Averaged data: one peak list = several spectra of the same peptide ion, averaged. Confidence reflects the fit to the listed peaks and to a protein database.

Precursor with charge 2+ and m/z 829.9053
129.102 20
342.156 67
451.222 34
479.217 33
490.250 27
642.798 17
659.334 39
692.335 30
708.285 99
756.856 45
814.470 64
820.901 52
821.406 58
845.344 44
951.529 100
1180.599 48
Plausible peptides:
- FGHHGGN(+0.98)HPVKDVEK (0.99)
Modifications: deamidation on N7 | Monoisotopic mass: 1657.7961 Da | Bond coverage: 8 of 14 | Species: Escherichia coli
Peaks accounted for: y8 (951.529), b7 (708.285), b3 (342.156), y7 (814.470), precursor-18^2+ isotope (821.406), precursor-18^2+ (820.901), y11 (1180.599), b14^2+ (756.856), b8 (845.344), y12^2+ (659.334), a4 (451.222), b4 (479.217), b13^2+ (692.335), y4 (490.250), y1-18 (129.102), b12^2+ (642.798)

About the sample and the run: The material is from Escherichia coli. Fragmented by HCD.